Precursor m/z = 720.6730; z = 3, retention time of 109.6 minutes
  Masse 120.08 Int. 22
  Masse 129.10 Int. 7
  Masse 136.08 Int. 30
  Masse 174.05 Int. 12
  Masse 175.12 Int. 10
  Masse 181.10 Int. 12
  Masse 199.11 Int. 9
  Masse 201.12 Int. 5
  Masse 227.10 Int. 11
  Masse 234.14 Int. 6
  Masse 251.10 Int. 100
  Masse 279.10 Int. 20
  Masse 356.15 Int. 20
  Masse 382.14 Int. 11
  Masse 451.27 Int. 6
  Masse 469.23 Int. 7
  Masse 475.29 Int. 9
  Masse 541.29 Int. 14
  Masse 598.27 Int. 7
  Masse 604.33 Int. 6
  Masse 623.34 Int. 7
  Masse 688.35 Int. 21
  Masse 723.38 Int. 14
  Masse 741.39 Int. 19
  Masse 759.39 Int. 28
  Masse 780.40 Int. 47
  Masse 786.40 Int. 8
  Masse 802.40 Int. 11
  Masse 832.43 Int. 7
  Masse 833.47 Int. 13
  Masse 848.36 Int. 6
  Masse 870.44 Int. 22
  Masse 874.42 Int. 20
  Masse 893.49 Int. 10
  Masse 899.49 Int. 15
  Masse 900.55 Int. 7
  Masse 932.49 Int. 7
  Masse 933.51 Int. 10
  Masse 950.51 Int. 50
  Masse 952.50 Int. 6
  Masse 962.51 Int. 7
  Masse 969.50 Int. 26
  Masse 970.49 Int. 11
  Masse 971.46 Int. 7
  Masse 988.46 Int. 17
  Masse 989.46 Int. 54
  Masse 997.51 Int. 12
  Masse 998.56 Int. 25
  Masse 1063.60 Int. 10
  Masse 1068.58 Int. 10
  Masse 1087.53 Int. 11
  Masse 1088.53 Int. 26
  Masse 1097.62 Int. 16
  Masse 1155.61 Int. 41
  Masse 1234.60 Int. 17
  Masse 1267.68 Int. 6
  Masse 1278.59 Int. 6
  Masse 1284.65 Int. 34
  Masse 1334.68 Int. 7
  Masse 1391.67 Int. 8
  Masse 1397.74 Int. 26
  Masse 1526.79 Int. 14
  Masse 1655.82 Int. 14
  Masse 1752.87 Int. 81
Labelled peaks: y1-H2O at 129.10; imm. Y at 136.08; internal EP-CO at 199.11; internal EP at 227.10; y2 at 234.14; a2 at 251.10; b2 at 279.10; internal EPE at 356.15; internal PEEL at 469.23; y4 at 475.29; y5 at 604.33; y6-H2O at 723.38; y6 at 741.39; y7 at 870.44; y8 at 969.50; y9 at 1068.58; y10 at 1155.61; y11 at 1284.65; y12 at 1397.74; y13 at 1526.79; y14 at 1655.82; y15 at 1752.87
Candidates:
1. DYEPEELESVVEHEIQSK, probability 99%
Precursor error: +3.0 ppm
Intensity explained: 46%
Bond coverage: 14 of 17
Protein: UPF0316 protein SAV1911 (SAV1911, P61543)
Neutral mass: 2158.997 Da

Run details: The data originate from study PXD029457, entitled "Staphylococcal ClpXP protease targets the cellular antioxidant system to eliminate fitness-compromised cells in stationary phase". Source species: Staphylococcus aureus. 100 µg protein reduced (DTT), alkylated (iodoacetamide), trypsin digested, C18 cleaned; 500 ng on 50 cm PepMap C18 nanoLC, 155 min gradient; Orbitrap Fusion Lumos DDA, HCD, MS1 120k, MS2 30k. The sample was digested using trypsin. The instrument used was Orbitrap Fusion Lumos.